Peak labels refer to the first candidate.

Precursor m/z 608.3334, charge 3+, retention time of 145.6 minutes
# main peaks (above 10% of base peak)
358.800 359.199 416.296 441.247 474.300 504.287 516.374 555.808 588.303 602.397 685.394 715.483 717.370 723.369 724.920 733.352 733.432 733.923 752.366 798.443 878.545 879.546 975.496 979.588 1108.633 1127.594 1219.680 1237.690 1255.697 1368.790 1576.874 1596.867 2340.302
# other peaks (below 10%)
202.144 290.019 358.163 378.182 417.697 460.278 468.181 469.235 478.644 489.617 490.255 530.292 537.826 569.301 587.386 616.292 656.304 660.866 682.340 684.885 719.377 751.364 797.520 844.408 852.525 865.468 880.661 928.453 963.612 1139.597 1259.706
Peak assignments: 416.296 -> y3 +LRK; 602.397 -> y5 +SV; 715.483 -> y6 +L; 878.545 -> y7 +Y; 979.588 -> y8 +T; 1108.633 -> y9 +E; 1255.697 -> y10 +F; 1368.790 -> y11 +L; 684.885 -> y11 2+; 733.432 -> y12 2+ +P; 358.163 -> b3 +N[+0.9840]LE; 844.408 -> b7; 1237.690 -> y10-H2O; 724.920 -> y12-NH3 2+; 1576.874 -> y13-H2O; 588.303 -> internal PLFET; 751.364 -> internal PLFETY
Best match: N[+0.9840]LEPLFETYLSVLRK (confidence 70%)
Precursor neutral mass: 1821.978 Da

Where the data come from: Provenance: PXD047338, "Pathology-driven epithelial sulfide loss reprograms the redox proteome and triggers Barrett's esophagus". The origin of the sample is Homo sapiens. Protease used: trypsin. Instrument: timsTOF Pro 2.